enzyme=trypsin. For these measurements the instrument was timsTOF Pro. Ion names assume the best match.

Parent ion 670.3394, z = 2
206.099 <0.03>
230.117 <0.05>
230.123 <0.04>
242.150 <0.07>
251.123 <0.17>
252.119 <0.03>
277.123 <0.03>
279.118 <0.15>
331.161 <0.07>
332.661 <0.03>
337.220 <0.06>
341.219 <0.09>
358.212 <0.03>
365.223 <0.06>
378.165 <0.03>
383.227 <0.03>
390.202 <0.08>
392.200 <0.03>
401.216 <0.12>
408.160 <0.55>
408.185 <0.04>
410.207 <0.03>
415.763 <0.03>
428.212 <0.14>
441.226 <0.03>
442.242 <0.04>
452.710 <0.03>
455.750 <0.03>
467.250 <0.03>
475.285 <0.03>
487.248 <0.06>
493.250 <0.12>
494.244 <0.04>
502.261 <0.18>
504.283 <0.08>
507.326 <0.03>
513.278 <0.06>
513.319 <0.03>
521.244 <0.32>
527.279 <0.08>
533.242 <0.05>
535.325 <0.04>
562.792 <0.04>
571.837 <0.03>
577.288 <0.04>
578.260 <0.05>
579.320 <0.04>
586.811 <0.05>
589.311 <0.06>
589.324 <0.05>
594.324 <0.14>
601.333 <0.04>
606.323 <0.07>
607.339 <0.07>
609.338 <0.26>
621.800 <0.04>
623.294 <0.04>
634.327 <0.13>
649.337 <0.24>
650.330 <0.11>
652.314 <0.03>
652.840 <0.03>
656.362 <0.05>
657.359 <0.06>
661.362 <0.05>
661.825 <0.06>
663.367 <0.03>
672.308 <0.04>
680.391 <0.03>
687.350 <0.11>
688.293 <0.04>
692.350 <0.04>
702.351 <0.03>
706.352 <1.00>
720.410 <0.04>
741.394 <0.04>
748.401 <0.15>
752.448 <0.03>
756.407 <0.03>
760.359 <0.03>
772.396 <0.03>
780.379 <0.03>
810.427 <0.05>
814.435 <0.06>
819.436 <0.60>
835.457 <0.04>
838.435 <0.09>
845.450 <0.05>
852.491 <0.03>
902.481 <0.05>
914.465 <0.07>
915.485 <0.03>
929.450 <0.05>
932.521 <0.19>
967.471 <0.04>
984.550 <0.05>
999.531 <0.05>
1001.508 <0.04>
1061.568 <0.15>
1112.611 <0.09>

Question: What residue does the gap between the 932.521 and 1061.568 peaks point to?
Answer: The match is glutamate (E): gap 129.047, residue mass 129.043.

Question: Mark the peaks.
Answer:
y3+: 401.216
y4+: 502.261
y5+: 649.337
y6+: 706.352
y7+: 819.436
y8+: 932.521
y9+: 1061.568
b2+: 279.118
b3+: 408.160
b4+: 521.244
b5+: 634.327
y8-NH3+: 915.485
a2+: 251.123
a4+: 493.250
precursor-NH3++: 661.825
int FEI: 390.202

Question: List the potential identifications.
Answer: MFEILGFTPER
Confidence: 0.99

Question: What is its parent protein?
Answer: Aspartate--tRNA ligase (aspS, A0A5C6L854), residues 497 to 507.

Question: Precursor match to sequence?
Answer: From the calculated m/z, 670.3394, an error of 0.0 ppm follows.

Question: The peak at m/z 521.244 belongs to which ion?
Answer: m/z 521.244 is due to b4+, that is, the first 4 residues (MFEI), charge 1+.